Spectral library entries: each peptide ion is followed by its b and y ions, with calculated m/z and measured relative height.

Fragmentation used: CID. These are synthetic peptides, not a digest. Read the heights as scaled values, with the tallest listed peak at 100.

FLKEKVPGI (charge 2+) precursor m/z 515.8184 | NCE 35
MZ=899.535|INT=1.0 "b8"
MZ=883.561|INT=1.0 "y8"
MZ=770.477|INT=51.0 "y7"
MZ=745.461|INT=81.0 "b6"
MZ=646.392|INT=12.0 "b5"
MZ=642.382|INT=30.0 "y6"
MZ=450.271|INT=10.0 "b8^2"
MZ=442.284|INT=16.0 "y8^2"
MZ=421.760|INT=9.0 "b7^2"
MZ=389.255|INT=4.0 "b3"
MZ=385.742|INT=100.0 "y7^2"
MZ=286.176|INT=100.0 "y3"
MZ=261.160|INT=11.0 "b2"
MZ=189.123|INT=2.0 "y2"

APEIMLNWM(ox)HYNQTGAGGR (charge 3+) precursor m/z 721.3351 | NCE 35
MZ=1207.527|INT=12.3 "y11"
MZ=1102.506|INT=2.5 "b9"
MZ=1060.492|INT=3.7 "y10"
MZ=997.454|INT=54.3 "y17^2"
MZ=994.443|INT=3.7 "b18^2"
MZ=965.932|INT=4.9 "b17^2"
MZ=955.471|INT=2.5 "b8"
MZ=937.422|INT=3.7 "b16^2"
MZ=932.933|INT=54.3 "y16^2"
MZ=923.433|INT=9.9 "y9"
MZ=901.903|INT=4.9 "b15^2"
MZ=876.391|INT=100.0 "y15^2"
MZ=873.392|INT=6.2 "b14^2"
MZ=822.869|INT=16.1 "b13^2"
MZ=810.870|INT=56.8 "y14^2"
MZ=769.391|INT=6.2 "b7"
MZ=760.370|INT=16.1 "y8"
MZ=758.839|INT=9.9 "b12^2"
MZ=754.328|INT=40.7 "y13^2"
MZ=701.818|INT=3.7 "b11^2"
MZ=697.307|INT=83.9 "y12^2"
MZ=655.348|INT=18.5 "b6"
MZ=646.327|INT=16.1 "y7"
MZ=620.286|INT=9.9 "b10^2"
MZ=604.267|INT=9.9 "y11^2"
MZ=542.264|INT=12.3 "b5"
MZ=530.750|INT=12.3 "y10^2"
MZ=518.268|INT=19.8 "y6"
MZ=462.220|INT=1.2 "y9^2"
MZ=417.220|INT=11.1 "y5"
MZ=411.224|INT=12.3 "b4"
MZ=380.688|INT=1.2 "y8^2"
MZ=360.199|INT=2.5 "y4"
MZ=298.140|INT=14.8 "b3"
MZ=289.162|INT=2.5 "y3"

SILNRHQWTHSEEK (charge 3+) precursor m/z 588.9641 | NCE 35
MZ=1136.596|INT=1.0 "b9"
MZ=1044.474|INT=1.0 "y8"
MZ=1035.548|INT=2.0 "b8"
MZ=916.416|INT=14.0 "y7"
MZ=849.469|INT=4.0 "b7"
MZ=809.890|INT=41.0 "b13^2"
MZ=782.884|INT=100.0 "y12^2"
MZ=745.368|INT=62.0 "b12^2"
MZ=730.337|INT=12.0 "y6"
MZ=726.342|INT=22.0 "y11^2"
MZ=721.410|INT=18.0 "b6"
MZ=680.847|INT=5.0 "b11^2"
MZ=669.321|INT=4.0 "y10^2"
MZ=637.331|INT=7.0 "b10^2"
MZ=629.289|INT=9.0 "y5"
MZ=584.352|INT=1.0 "b5"
MZ=568.802|INT=9.0 "b9^2"
MZ=522.741|INT=27.0 "y8^2"
MZ=518.278|INT=12.0 "b8^2"
MZ=492.230|INT=5.0 "y4"
MZ=458.712|INT=1.0 "y7^2"
MZ=428.250|INT=1.0 "b4"
MZ=425.238|INT=16.0 "b7^2"
MZ=361.209|INT=2.0 "b6^2"
MZ=314.207|INT=2.0 "b3"
MZ=276.155|INT=13.0 "y2"
MZ=201.123|INT=4.0 "b2"

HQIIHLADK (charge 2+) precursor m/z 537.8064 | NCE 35
MZ=937.547|INT=39.0 "y8"
MZ=928.500|INT=23.0 "b8"
MZ=813.473|INT=22.0 "b7"
MZ=809.488|INT=100.0 "y7"
MZ=742.436|INT=17.0 "b6"
MZ=696.404|INT=33.0 "y6"
MZ=629.352|INT=17.0 "b5"
MZ=583.320|INT=18.0 "y5"
MZ=492.293|INT=14.0 "b4"
MZ=469.277|INT=23.0 "y8^2"
MZ=464.754|INT=50.0 "b8^2"
MZ=446.261|INT=16.0 "y4"
MZ=407.240|INT=10.0 "b7^2"
MZ=379.209|INT=11.0 "b3"
MZ=371.722|INT=10.0 "b6^2"
MZ=333.177|INT=14.0 "y3"
MZ=315.180|INT=8.0 "b5^2"
MZ=266.125|INT=26.0 "b2"
MZ=262.140|INT=11.0 "y2"
MZ=246.650|INT=2.0 "b4^2"